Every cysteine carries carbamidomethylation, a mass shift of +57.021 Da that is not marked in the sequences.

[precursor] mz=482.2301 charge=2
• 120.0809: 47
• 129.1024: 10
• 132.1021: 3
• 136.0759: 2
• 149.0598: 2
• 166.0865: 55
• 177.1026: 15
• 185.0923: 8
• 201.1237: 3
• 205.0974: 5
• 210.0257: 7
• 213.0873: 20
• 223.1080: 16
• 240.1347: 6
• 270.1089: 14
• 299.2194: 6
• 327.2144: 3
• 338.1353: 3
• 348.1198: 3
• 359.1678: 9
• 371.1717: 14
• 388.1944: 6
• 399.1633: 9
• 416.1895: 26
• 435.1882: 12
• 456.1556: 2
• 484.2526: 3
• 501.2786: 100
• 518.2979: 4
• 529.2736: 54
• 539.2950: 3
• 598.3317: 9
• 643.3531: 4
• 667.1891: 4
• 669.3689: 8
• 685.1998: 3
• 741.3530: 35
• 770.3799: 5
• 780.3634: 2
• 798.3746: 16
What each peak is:
166.09,y1 +F
223.11,y2 +G
338.14,y3 +D
435.19,y4 +P
359.17,b3 +SDR
416.19,b4 +G
529.27,b5 +I
741.35,b7 +PD
798.37,b8 +G
205.10,y2-18
399.16,b4-17
780.36,b8-18
388.19,a4
501.28,a5
770.38,a8
185.09,internal-PD-28
213.09,internal-PD
270.11,internal-PDG
327.21,internal-RGI
120.08,immonium F
ID: SDRGIPDGF 99%
Modifications: none | Elemental formula: C41H62N12O15 | Calculated mass: 962.4458 Da | Precursor error: -0.1 ppm | Explained intensity: 80% | Neutral mass: 962.446 Da | Residues the ladder does not order: S1-R3

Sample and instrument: Species sampled: Caenorhabditis elegans. Sample details: strain: syp-4::ha(ie29); gfp::cosa-1(meIs8); genotype: HA-tagged SYP-4, GFP-tagged COSA-1; material: meiotic nuclei from germline; time: young adult (48 hours after L1); medium: peptone-enriched nematode growth medium with E. coli OP50; treatment: bait: anti-HA antibody (SYP-4::HA); extract: anti-HA immunoprecipitation, in-gel digestion. Proteins were digested with chymotrypsin.